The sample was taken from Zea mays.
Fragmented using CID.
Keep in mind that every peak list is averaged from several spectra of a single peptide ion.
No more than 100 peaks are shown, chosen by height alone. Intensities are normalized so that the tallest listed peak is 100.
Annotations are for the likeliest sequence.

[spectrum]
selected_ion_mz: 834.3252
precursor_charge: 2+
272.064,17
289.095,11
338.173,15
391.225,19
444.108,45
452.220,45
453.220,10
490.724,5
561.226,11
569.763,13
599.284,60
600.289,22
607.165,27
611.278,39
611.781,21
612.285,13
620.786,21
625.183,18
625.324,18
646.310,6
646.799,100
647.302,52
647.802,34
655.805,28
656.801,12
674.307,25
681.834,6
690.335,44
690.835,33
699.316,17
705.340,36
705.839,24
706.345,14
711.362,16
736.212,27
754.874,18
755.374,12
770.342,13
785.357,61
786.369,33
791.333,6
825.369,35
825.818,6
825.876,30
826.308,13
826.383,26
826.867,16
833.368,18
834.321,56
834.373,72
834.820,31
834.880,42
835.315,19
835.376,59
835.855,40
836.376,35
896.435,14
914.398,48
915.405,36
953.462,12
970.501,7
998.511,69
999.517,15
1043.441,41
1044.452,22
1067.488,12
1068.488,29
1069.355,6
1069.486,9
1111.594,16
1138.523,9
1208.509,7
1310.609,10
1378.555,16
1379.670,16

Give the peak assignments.
338.17 is y2+ +YR, 452.22 is y3+ +N, 599.28 is y4+ +F, 785.36 is y5+ +W, 914.40 is y6+ +E, 1043.44 is y7+ +E, 1378.56 is y10+ +GDY, 625.18 is b5+, 1069.36 is b8+ +EEW, 272.06 is b2-H2O+, 444.11 is b4-H2O+, 607.17 is b5-H2O+, 736.21 is b6-H2O+, 834.32 is precursor++, 453.22 is y3+ M+1, 600.29 is y4+ M+1, 786.37 is y5+ M+1, 834.82 is precursor++ M+1, 835.32 is precursor++ M+2, 915.41 is y6+ M+1, 1044.45 is y7+ M+1

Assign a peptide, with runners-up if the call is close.
1) EC[+57.0215]GDYEEWFNYR [very high]

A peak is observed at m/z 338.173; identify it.
It is y2+ at m/z 338.173: the last 2 residues (YR), charge 1+.